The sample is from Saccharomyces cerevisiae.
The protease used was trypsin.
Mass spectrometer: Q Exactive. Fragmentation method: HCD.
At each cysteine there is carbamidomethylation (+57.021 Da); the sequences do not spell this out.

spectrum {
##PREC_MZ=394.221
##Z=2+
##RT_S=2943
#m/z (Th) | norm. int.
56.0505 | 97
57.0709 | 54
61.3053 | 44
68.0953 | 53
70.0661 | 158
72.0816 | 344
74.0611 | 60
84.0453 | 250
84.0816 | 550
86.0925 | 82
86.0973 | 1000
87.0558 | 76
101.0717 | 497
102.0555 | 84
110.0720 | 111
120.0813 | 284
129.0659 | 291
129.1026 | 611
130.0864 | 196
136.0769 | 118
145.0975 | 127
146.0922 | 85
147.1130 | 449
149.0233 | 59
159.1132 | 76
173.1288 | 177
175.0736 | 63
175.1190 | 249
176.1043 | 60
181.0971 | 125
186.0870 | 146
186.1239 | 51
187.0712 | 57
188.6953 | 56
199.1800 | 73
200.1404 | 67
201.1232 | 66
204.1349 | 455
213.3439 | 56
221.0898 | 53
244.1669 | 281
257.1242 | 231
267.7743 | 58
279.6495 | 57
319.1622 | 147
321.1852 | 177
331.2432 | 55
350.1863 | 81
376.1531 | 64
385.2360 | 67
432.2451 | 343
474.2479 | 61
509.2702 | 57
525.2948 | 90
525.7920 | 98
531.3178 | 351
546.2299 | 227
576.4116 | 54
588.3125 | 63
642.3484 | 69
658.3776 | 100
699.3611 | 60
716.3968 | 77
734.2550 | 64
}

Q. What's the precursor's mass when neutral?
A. 786.427 Da; that is (m/z − 1.00728) times 2.

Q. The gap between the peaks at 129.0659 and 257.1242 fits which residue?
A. The gap is 128.0583, which matches glutamine (Q), residue mass 128.0586.

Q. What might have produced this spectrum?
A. AGQVLDGK - 0.99

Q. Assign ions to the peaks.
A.
| m/z | ion |
|---|---|
| 72.0816 | Imm-V |
| 84.0453 | Imm-Q-NH3 |
| 84.0816 | Imm-K-NH3 |
| 86.0973 | Imm-L/I |
| 101.0717 | a2 |
| 129.0659 | b2 |
| 129.1026 | y1-H2O |
| 130.0864 | y1-NH3 |
| 147.1130 | y1 |
| 186.0870 | int(GQ) |
| 186.1239 | y2-H2O |
| 204.1349 | y2 |
| 257.1242 | b3 |
| 319.1622 | y3 |
| 321.1852 | y6-H2O++ |
| 350.1863 | y7-NH3++ |
| 432.2451 | y4 |
| 531.3178 | y5 |
| 642.3484 | y6-NH3 |
| 699.3611 | y7-NH3 |
| 716.3968 | y7 |

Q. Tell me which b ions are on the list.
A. b2 and b3.